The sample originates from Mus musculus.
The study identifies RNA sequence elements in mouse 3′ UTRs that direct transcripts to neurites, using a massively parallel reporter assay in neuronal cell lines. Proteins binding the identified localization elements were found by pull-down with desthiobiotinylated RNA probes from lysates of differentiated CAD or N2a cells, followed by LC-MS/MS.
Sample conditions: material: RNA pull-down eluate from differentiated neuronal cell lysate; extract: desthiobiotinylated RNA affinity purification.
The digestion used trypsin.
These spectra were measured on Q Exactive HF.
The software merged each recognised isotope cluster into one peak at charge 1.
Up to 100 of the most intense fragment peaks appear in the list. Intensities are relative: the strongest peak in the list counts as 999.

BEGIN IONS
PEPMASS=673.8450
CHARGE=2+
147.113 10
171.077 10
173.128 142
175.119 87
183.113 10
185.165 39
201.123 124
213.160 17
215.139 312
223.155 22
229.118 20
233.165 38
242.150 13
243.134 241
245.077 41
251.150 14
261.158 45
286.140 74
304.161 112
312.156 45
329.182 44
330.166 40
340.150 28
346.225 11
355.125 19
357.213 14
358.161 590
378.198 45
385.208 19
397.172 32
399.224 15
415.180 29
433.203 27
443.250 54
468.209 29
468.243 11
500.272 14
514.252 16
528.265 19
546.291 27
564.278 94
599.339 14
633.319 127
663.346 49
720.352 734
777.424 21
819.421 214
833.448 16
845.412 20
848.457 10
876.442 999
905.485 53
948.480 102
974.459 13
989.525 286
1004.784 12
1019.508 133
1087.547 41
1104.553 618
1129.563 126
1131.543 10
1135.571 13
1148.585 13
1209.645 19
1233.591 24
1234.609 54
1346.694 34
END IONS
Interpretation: LEDLGVSSLEER
How sure: very high
Elemental formula: C56H95N15O23
Monoisotopic mass: 1345.6725 Da
Mass error: +2.2 ppm
Explained intensity: 78%
Bond coverage: 11 of 11
Precursor neutral mass: 1345.675 Da
Peak assignments:
- 175.119: y1
- 304.161: y2
- 433.203: y3
- 546.291: y4
- 633.319: y5
- 720.352: y6
- 819.421: y7
- 876.442: y8
- 989.525: y9
- 1104.553: y10
- 1233.591: y11
- 243.134: b2
- 358.161: b3
- 528.265: b5
- 340.150: b3-H2O
- 215.139: a2
- 330.166: a3
- 500.272: a5
- 173.128: int(SL-CO)
- 183.113: int(SL-H2O)
- 201.123: int(SL)
- 229.118: int(DL)
- 245.077: int(ED)
- 286.140: int(DLG)
- 357.213: int(LGVS)
- 385.208: int(DLGV)
- 415.180: int(EDLG)